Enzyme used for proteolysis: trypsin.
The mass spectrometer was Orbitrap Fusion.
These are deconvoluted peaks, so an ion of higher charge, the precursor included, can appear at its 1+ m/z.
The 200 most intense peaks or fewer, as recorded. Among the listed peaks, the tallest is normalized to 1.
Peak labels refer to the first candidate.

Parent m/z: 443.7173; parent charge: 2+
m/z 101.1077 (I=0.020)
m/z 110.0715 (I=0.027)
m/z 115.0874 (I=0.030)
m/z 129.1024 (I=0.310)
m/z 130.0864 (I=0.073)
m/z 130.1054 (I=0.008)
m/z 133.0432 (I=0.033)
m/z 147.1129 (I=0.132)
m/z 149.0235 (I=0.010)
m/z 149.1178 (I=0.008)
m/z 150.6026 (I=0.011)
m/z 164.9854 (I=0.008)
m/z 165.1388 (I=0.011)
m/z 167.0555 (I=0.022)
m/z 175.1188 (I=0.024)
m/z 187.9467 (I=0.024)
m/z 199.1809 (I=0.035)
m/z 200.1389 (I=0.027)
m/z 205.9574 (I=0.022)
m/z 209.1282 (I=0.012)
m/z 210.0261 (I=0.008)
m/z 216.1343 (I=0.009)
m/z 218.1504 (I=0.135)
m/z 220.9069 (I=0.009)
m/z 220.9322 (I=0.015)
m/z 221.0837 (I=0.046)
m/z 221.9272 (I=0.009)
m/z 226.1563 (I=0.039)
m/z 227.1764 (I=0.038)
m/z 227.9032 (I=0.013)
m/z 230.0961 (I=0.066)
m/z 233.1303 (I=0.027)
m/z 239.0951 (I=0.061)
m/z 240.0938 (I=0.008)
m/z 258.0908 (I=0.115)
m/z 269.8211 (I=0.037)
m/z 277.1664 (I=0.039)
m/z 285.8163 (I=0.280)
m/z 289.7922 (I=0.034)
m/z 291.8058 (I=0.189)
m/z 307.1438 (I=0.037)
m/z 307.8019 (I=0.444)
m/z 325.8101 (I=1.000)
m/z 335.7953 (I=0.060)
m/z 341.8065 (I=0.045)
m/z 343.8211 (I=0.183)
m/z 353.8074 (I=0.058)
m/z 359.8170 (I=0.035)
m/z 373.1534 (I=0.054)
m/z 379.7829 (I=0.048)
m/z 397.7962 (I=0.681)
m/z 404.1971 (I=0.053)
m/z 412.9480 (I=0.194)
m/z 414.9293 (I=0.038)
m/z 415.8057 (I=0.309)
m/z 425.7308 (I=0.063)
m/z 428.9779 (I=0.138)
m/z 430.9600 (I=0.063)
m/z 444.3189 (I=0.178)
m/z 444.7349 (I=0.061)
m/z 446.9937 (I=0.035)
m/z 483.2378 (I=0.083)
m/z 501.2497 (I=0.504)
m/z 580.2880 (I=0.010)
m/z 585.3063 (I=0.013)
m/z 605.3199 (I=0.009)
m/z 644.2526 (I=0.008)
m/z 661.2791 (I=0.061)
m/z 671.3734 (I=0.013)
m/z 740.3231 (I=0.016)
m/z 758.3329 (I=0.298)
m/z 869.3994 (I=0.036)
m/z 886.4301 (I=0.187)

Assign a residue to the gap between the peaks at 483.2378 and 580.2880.
They sit 97.0502 apart, and that matches proline (P) (residue mass 97.0528).

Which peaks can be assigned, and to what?
501.2497  y4
129.1024  y1-H2O
758.3329  y6
886.4301  precursor
147.1129  y1
483.2378  b4
130.0864  y1-NH3
661.2791  y5
404.1971  y3
226.1563  b2
307.1438  y2
133.0432  imm. C(cam)
101.1077  a1
740.3231  b6
209.1282  b2-NH3
580.2880  b5
644.2526  y5-NH3
130.1054  y1-H2O M+1

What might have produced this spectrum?
KPC(cam)PPC(cam)K, 99%

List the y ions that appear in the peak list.
y1, y2, y3, y4, y5 and y6.

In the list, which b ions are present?
b2, b4, b5 and b6.

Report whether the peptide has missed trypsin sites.
No missed sites.

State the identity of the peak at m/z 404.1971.
m/z: 404.1971 | Ion: y3 | Description: the last 3 residues (PCK), charge 1+